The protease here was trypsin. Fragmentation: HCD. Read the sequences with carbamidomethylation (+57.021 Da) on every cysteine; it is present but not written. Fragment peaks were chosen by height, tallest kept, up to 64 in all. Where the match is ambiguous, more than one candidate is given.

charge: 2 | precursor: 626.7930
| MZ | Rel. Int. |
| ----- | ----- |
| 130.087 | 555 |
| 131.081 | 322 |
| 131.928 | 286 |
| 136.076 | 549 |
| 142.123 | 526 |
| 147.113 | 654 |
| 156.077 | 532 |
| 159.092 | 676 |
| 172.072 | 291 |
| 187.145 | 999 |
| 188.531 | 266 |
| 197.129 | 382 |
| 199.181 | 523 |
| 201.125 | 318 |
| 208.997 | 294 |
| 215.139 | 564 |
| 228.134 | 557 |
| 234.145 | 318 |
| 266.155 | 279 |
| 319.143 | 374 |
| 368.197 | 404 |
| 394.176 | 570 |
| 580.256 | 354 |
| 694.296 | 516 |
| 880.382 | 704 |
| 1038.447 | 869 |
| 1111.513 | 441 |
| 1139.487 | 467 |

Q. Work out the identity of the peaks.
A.
y1-NH3 130.087
y1 147.113
immonium W 159.092
a2 187.145
b2-H2O 197.129
b2 215.139
y2 234.145
y3 394.176
y4 580.256
y5 694.296
y6 880.382
y8 1038.447
y9 1139.487

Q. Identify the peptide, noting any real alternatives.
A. LTSAWNWCSK 99%

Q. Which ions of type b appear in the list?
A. b2.

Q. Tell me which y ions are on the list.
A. y1, y2, y3, y4, y5, y6, y8 and y9.

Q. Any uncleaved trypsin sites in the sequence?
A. Count: 0.